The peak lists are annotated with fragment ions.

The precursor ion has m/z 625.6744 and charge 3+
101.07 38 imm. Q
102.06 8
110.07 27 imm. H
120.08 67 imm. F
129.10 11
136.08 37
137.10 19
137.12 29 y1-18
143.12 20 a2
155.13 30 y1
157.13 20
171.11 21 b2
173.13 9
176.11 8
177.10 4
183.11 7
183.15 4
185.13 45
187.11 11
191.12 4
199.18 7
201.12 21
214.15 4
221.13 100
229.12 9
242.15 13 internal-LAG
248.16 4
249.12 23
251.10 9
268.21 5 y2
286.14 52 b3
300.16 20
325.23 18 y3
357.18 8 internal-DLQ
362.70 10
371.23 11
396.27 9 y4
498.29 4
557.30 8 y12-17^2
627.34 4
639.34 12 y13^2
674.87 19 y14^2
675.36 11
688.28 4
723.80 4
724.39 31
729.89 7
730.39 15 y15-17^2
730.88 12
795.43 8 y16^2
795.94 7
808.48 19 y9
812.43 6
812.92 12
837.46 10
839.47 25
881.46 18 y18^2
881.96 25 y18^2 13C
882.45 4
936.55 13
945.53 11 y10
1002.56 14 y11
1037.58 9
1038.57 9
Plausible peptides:
* IGDLQAFQGHGAGNLAGLK[Label:13C(6)15N(2)] (99%)
Modifications: a heavy SILAC label on K19
Molecular formula: C76[13C]6H131N23[15N]2O25
Calculated monoisotopic mass: 1873.9890 Da
Precursor mass error: +6.6 ppm
Share of listed intensity explained: 45%
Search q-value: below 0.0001
From protein: Amino acid transporter heavy chain SLC3A2 (SLC3A2, P08195)
Observed mass: 1874.001 Da
Residues whose order the peaks leave open: L4-Q5, F7-Q8, G11-L15

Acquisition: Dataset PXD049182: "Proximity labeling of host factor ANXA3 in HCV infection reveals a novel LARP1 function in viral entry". Sample details: organism: Homo sapiens; hepatitis C virus; strain: Huh7.5; material: cell lysate streptavidin pull-down; extract: biotinylated proteins, streptavidin enrichment, in-gel trypsin digest. Cleavage enzyme: trypsin. The mass spectrometer used was Q Exactive, with HCD as the fragmentation method.